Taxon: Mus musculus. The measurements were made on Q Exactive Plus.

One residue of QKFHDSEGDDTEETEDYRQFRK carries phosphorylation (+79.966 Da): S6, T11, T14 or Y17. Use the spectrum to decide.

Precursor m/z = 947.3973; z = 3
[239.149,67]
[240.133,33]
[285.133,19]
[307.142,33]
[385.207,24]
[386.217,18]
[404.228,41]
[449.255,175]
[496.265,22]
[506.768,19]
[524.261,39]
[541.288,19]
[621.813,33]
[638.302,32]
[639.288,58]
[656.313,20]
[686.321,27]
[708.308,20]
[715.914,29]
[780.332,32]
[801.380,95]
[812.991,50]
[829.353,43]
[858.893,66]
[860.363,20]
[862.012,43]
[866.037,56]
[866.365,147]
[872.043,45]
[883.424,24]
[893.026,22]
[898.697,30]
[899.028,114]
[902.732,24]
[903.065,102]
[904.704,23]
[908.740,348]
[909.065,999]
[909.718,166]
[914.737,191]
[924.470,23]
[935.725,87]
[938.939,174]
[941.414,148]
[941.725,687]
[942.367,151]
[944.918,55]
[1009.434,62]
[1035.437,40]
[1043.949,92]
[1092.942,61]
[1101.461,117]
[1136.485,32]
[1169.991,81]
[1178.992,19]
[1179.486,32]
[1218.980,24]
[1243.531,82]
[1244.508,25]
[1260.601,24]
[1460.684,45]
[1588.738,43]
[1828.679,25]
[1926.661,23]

y12++ at 801.380, y13++ at 858.893 and y16++ at 1009.434 can be explained by S6 but not by T11. y12++ at 801.380, y13++ at 858.893 and y16++ at 1009.434 can be explained by S6 but not by T14. Evidence: y6++ at 449.255, y12++ at 801.380 and y13++ at 858.893. Fits S6. Does not fit Y17. Answer: S6 (QKFHDS(ph)EGDDTEETEDYRQFRK).

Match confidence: confident
Fragment annotation:
- 941.73: precursor-NH3+++
- 914.74: precursor-H3PO4+++
- 449.26: y6++
- 1101.46: y18-H3PO4++
- 801.38: y12++
- 1043.95: y17-H3PO4++
- 1243.53: y20-H3PO4++
- 1169.99: y19-H3PO4++
- 239.15: b2-H2O+
- 858.89: y13++
- 1009.43: y16++
- 1092.94: y17++
- 639.29: b5-NH3+
- 944.92: y15++
- 812.99: y19+++
- 862.01: y20+++
- 404.23: b3+
- 524.26: b4-NH3+
- 240.13: b2-NH3+
- 621.81: y9++
- 638.30: b5-H2O+
- 1218.98: y19++
- 1926.66: b16-NH3+
- 904.70: y21+++
- 656.31: b5+
- 541.29: b4+
- 285.13: internal-FH
- 506.77: y7++
- 386.22: b3-H2O+